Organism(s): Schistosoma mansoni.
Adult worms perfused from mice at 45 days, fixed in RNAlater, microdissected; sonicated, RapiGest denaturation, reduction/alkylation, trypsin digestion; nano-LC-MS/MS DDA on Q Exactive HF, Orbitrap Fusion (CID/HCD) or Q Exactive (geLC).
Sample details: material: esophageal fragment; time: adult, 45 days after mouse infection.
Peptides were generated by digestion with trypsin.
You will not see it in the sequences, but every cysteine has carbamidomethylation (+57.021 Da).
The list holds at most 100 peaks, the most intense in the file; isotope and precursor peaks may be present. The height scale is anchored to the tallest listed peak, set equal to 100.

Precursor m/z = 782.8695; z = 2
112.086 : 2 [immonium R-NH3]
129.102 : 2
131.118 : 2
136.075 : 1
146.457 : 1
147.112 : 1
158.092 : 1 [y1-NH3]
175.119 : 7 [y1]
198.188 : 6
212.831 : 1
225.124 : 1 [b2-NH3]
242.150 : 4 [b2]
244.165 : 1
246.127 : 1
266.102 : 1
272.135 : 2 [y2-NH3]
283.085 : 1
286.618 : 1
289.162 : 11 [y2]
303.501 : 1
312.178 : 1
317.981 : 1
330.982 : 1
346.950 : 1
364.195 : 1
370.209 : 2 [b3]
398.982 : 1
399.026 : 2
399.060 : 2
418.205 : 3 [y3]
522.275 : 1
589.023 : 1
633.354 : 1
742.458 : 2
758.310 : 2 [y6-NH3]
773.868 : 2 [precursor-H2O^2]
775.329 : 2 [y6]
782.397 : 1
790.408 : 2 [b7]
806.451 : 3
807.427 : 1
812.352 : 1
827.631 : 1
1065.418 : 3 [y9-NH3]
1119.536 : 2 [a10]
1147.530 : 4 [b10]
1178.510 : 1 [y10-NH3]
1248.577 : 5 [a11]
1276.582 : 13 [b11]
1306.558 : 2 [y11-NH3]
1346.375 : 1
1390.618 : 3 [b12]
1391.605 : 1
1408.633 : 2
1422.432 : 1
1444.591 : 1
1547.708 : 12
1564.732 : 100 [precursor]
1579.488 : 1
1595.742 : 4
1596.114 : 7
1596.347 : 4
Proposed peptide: LQQIGVENNEENR plus a sodium ion in place of a proton (+21.982 Da), site not determined 0.90
Protein: Fructose-bisphosphate aldolase (P53442) | Protein's organism: Schistosoma mansoni | Observed mass: 1563.724 Da